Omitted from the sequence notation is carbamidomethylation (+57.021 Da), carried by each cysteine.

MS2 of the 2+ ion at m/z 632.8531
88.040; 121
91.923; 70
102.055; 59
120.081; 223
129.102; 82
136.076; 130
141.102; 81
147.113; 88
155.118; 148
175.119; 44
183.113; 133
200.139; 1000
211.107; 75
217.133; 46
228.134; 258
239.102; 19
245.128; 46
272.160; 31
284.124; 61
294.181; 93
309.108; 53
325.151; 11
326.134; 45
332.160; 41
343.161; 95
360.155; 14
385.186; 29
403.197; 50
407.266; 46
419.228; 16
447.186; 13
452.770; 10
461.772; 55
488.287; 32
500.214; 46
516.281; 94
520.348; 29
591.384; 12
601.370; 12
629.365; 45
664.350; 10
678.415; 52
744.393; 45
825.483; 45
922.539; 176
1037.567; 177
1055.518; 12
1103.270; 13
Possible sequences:
  NIDPFSALIFK: secure
Calculated mass: 1263.6863 Da
Share of listed intensity explained: 76%
Residues the ladder does not order: N1-I2
Annotated peaks:
y1	147.11
y2	294.18
y3	407.27
y4	520.35
y5	591.38
y6	678.42
y7	825.48
y8	922.54
y8++	461.77
y9	1037.57
b2	228.13
b3	343.16
y1-H2O	129.10
y8-H2O++	452.77
b2-NH3	211.11
b3-H2O	325.15
b3-NH3	326.13
a2	200.14
int. PF-CO	217.13
int. PF	245.13
int. SAL	272.16
int. PFS	332.16
int. DPF	360.16
int. PFSA	403.20
int. FSAL	419.23
int. DPFS	447.19
int. PFSAL	516.28
int. PFSALI	629.37
immonium D	88.04
immonium F	120.08

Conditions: Digestion protease: trypsin. The spectra were recorded on Q Exactive HF.